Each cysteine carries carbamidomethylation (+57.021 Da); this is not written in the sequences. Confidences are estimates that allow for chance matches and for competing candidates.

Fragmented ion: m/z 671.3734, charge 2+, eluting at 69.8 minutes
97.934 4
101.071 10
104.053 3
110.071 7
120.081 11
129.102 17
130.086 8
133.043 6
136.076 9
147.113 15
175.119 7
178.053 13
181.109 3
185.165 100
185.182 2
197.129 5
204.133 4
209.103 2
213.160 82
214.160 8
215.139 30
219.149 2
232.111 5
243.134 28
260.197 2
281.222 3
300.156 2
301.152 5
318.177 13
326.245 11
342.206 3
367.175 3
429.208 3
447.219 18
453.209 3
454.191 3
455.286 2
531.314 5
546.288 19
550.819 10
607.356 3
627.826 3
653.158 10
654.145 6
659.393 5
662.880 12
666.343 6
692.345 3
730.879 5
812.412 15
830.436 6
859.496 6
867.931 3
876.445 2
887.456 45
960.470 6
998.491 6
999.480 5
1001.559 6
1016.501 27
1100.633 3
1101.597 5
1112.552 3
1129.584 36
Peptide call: IVLEGGNIVENGK
Estimated probability: 50%
Alternative assignments: IVIEGGNIVENGK [50%]
The I/L forms fit the peaks equally well.
Measured neutral mass: 1340.732 Da
Peak labels, assuming the first: y1-H2O 129.102, y1-NH3 130.086, y1 147.113, a2 185.165, y2 204.133, b2 213.160, int LE-CO 215.139, int LE 243.134, int LEG 300.156, y3-NH3 301.152, y3 318.177, b3 326.245, y4-H2O 429.208, y4 447.219, b4 455.286, y5 546.288, b7-NH3 666.343, y8 830.436, y9 887.456, y10-H2O 998.491, y10-NH3 999.480, y10 1016.501, y11-NH3 1112.552, y11 1129.584

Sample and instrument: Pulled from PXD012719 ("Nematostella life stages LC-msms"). Source species: Nematostella vectensis. Enzymatic digestion was performed using trypsin. Acquired on Q Exactive with HCD.